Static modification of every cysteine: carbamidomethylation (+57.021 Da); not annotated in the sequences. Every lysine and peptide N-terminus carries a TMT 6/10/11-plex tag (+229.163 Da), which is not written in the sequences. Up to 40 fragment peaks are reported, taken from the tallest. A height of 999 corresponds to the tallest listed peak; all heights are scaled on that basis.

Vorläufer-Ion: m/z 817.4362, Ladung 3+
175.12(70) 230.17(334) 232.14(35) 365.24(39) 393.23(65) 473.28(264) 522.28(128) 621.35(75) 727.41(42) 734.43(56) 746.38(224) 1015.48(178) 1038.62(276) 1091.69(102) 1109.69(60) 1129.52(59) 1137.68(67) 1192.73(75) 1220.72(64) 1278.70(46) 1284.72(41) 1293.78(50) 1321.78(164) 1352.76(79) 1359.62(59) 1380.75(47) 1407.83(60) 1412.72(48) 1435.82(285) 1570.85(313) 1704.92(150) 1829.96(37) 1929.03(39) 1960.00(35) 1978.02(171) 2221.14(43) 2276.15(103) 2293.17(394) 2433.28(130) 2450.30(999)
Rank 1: YEVLKTENPGDASDLQGR [0.99]
Modified residues: only the fixed ones; Calculated monoisotopic mass: 2449.2855 Da; Precursor mass error: +0.5 ppm; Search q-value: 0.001; Source protein: Periplakin (PPL, O60437)
Peak annotations: 175.12 [y1]; 230.17 [cleaved tag]; 232.14 [y2]; 365.24 [a1]; 393.23 [b1]; 473.28 [y4]; 522.28 [b2]; 621.35 [b3]; 734.43 [b4]; 746.38 [y7]; 1015.48 [y10]; 1091.69 [b5]; 1129.52 [y11]; 1192.73 [b6]; 1293.78 [a7]; 1321.78 [b7]; 1359.62 [y13]; 1407.83 [a8]; 1435.82 [b8]; 1704.92 [b11]; 1829.96 [y15]; 1929.03 [y16]; 1960.00 [b14-H2O]; 1978.02 [b14]; 2450.30 [parent]

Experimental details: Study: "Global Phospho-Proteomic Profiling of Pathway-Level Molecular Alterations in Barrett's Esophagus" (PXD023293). The sample was prepared from Homo sapiens. Sample conditions: material: esophageal biopsy; multiplexed: Barrett's esophagus, paired adjacent normal and non-Barrett's control biopsies. Proteolysis was carried out with trypsin. These spectra were measured on Q Exactive HF-X. The software merged each recognised isotope cluster into one peak at charge 1.